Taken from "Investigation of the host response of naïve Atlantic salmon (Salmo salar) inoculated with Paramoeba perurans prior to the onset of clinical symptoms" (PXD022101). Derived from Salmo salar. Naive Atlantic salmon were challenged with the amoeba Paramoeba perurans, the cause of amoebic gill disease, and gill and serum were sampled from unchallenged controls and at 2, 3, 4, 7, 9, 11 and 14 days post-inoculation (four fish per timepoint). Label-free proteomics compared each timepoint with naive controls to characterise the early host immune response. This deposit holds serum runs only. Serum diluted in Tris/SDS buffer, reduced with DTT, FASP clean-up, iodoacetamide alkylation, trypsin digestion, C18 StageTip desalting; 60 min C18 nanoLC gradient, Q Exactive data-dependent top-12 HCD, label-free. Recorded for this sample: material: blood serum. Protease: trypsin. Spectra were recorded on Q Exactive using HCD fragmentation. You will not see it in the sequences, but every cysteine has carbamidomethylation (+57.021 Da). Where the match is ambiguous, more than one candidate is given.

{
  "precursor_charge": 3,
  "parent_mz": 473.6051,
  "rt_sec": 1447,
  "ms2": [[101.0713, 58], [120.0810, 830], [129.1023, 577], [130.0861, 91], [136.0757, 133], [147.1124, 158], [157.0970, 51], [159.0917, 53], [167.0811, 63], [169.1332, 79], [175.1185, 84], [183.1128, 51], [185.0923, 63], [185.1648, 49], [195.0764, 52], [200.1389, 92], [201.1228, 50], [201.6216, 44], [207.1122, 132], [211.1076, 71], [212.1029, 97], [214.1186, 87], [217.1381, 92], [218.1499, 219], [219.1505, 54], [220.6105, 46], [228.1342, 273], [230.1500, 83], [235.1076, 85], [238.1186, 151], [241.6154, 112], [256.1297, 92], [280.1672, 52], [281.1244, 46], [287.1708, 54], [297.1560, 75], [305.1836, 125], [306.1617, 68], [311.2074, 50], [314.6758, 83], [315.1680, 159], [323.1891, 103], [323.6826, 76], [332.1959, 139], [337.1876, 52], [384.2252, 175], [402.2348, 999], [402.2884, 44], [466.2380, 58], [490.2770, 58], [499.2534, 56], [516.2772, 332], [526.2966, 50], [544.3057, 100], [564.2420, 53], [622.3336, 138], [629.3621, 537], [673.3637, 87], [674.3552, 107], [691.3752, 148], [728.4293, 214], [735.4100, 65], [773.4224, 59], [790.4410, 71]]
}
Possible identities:
1. TKVQSFVLNPSAK, probability 0.99
Modified residues: none; Formula: C64H107N17O19; Matched intensity: 78%; Backbone bonds with an ion: 9 of 12; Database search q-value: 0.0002; Source protein: Venom factor isoform X1 (LOC106592053, A0ABM3DZ83); Residues: 1041-1053; Residues whose order the peaks leave open: T1-K2, V3-S5
Assigned peaks: y(1) 147.11 | y(2) 218.15 | y(3) 305.18 | y(4) 402.23 | y(4)^2 201.62 | y(5) 516.28 | y(6) 629.36 | y(7) 728.43 | b(2) 230.15 | b(5) 544.31 | b(6) 691.38 | b(7) 790.44 | y(1)-H2O 129.10 | y(1)-NH3 130.09 | y(2)-H2O 200.14 | y(2)-NH3 201.12 | y(3)-H2O 287.17 | y(4)-H2O 384.23 | y(5)-NH3 499.25 | b(3)-H2O 311.21 | b(5)-H2O 526.30 | b(6)-H2O 673.36 | b(6)-NH3 674.36 | b(6)-H2O^2 337.19 | b(7)-NH3 773.42 | PS-CO internal 157.10 | PS-H2O internal 167.08 | PS internal 185.09 | SF-CO internal 207.11 | NP internal 212.10 | VQ internal 228.13 | SF internal 235.11 | PSA-H2O internal 238.12 | PSA internal 256.13 | VQS-H2O internal 297.16 | VQS internal 315.17 | imm Q 101.07 | imm F 120.08 | y(2) 13C 219.15